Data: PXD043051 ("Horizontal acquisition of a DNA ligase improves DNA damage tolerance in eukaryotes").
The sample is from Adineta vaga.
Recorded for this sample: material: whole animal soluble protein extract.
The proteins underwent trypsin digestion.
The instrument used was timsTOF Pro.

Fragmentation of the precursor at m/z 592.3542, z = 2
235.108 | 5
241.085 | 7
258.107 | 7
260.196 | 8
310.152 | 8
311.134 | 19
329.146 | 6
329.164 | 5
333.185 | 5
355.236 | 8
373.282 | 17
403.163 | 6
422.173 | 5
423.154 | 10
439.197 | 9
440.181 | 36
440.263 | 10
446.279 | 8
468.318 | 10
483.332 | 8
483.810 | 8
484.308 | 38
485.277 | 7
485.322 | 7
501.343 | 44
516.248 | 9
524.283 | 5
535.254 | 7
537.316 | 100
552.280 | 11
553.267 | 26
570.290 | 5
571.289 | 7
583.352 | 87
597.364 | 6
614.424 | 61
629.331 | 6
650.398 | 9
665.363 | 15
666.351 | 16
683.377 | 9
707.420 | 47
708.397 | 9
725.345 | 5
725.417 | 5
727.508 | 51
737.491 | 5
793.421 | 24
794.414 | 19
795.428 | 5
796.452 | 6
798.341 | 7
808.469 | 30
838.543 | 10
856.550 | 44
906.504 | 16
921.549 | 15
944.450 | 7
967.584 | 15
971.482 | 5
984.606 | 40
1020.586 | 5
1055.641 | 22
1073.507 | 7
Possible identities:
* QAQELIQLLK | 99%
Calculated monoisotopic mass: 1182.6972 Da
Bonds covered: 8 of 9
Ions assigned: p-H2O 2+ at 583.35, y5 at 614.42, y6 at 727.51, y4 at 501.34, y7 at 856.55, y8 at 984.61, y4-NH3 at 484.31, b4-NH3 at 440.18, b5-NH3 at 553.27, b7-H2O at 793.42, y9 at 1055.64, b3-NH3 at 311.13, b7-NH3 at 794.41, y3 at 373.28, b6-NH3 at 666.35, b8-H2O at 906.50, b6-H2O at 665.36, y8-NH3 at 967.58, b5-H2O at 552.28, y7-H2O at 838.54, internal LIQL at 468.32, b6 at 683.38, b4-H2O at 439.20, internal LIQ at 355.24, y2 at 260.20, y8-H2O 2+ at 483.81, y4-H2O at 483.33, b3-H2O at 310.15, internal QE at 258.11, internal AQE at 329.15, b5 at 570.29, b9-NH3 at 1020.59
Likely also present: FDLTGIPPAPR (2+), giving y4 at 440.26, y5 at 537.32, y6 at 650.40, y7 at 707.42, y8 at 808.47, y9 at 921.55